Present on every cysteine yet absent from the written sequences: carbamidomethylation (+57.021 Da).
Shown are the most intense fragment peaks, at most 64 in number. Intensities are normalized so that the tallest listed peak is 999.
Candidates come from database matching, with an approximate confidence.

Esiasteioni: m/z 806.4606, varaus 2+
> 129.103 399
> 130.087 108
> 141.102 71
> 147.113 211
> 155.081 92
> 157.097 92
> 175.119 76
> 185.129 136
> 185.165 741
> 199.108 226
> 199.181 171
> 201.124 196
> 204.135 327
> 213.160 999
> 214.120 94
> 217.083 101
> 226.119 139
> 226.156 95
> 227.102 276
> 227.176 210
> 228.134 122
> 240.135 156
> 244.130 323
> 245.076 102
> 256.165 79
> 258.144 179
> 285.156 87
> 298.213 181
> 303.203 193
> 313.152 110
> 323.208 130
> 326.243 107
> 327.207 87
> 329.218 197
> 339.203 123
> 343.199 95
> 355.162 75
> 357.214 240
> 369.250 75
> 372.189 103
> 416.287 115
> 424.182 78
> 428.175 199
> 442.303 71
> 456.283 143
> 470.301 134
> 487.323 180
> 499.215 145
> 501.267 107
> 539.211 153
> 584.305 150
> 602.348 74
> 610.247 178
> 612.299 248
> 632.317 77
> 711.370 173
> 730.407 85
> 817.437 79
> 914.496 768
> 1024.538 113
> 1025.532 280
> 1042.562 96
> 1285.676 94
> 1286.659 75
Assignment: VLLSGVEPSGADALVGK
Certainty: 0.99
PTMs: none
Elemental formula: C71H122N18O24
Calculated mass: 1610.8879 Da
Precursor error: +11.6 ppm
Intensity explained: 57%
Bonds covered: 12 of 16
Protein match: Complement C3 (C3, A0ABI8ASK7)
Protein's organism: Felis catus
Identified fragments: 129.103: y1-H2O, 130.087: y1-NH3, 147.113: y1, 185.165: a2, 204.135: y2, 213.160: b2, 226.119: SGV-H2O internal, 240.135: LSG-H2O internal, 244.130: SGV internal, 258.144: LSG internal, 303.203: y3, 313.152: PSGA internal, 326.243: b3, 357.214: LSGV internal, 416.287: y4, 428.175: PSGAD internal, 442.303: a5, 470.301: b5, 487.323: y5, 499.215: PSGADA internal, 602.348: y6, 730.407: y8, 817.437: y9, 914.496: y10, 1025.532: y11-H2O, 1286.659: y14

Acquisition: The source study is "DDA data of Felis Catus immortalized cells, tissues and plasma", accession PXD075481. The biological material was derived from Felis catus. Experimental condition: material: brain tissue; health: healthy. The enzyme used for digestion was trypsin. The peptide ions were fragmented by HCD; the mass spectrometer was Q Exactive HF.